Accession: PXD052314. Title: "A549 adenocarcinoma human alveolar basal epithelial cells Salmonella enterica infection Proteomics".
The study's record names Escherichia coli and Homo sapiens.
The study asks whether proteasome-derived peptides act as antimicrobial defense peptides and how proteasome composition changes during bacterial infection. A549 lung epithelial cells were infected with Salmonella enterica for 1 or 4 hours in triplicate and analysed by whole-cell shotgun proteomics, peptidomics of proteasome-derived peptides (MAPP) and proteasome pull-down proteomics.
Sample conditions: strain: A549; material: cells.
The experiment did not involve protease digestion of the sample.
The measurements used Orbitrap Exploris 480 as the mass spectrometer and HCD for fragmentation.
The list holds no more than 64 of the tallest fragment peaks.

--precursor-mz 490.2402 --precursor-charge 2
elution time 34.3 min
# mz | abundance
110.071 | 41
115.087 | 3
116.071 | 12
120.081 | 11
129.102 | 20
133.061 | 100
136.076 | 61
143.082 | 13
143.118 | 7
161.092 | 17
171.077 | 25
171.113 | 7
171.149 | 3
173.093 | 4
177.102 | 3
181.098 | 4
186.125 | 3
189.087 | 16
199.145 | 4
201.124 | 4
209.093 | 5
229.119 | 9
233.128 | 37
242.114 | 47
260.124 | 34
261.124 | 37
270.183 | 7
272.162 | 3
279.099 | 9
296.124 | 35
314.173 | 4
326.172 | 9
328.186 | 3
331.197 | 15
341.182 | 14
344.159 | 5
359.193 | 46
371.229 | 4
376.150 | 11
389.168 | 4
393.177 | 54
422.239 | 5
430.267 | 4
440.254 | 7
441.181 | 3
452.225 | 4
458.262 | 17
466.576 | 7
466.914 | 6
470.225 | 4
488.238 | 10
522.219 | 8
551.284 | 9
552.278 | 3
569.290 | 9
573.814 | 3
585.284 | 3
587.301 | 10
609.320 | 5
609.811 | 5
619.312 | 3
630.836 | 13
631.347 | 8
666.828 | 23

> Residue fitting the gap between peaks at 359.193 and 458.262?
That is a gap of 99.069, so it matches valine (V) (residue mass 99.068).

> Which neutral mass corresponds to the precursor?
Using (m/z − 1.00728) × 2, the mass is 978.466 Da.

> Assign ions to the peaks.
133.061 is y1 +N; 296.124 is y2 +Y; 393.177 is y3 +P; 522.219 is y4 +E; 189.087 is b2 +ST; 260.124 is b3 +A; 359.193 is b4 +V; 458.262 is b5 +V; 587.301 is b6 +E; 279.099 is y2-17; 376.150 is y3-17; 171.077 is b2-18; 242.114 is b3-18; 341.182 is b4-18; 440.254 is b5-18; 569.290 is b6-18; 161.092 is a2; 331.197 is a4; 430.267 is a5; 143.118 is int(AV-28); 171.113 is int(AV); 171.149 is int(VV-28); 173.093 is int(TA); 199.145 is int(VV); 201.124 is int(VE-28); 229.119 is int(VE); 233.128 is int(PY-28); 261.124 is int(PY); 270.183 is int(AVV); 272.162 is int(TAV); 326.172 is int(VEP); 328.186 is int(VVE); 371.229 is int(TAVV); 136.076 is Imm-Y

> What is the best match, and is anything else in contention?
STAVVEPYN - confident, 99%

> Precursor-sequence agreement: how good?
The mass error is 0.0 ppm, as the calculated m/z is 490.2402.

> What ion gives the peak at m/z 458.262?
The peak at m/z 458.262 is the ion b5, which here means the first 5 residues (STAVV), charge 1+.

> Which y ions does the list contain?
y1, y2, y3 and y4.

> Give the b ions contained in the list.
b2, b3, b4, b5 and b6.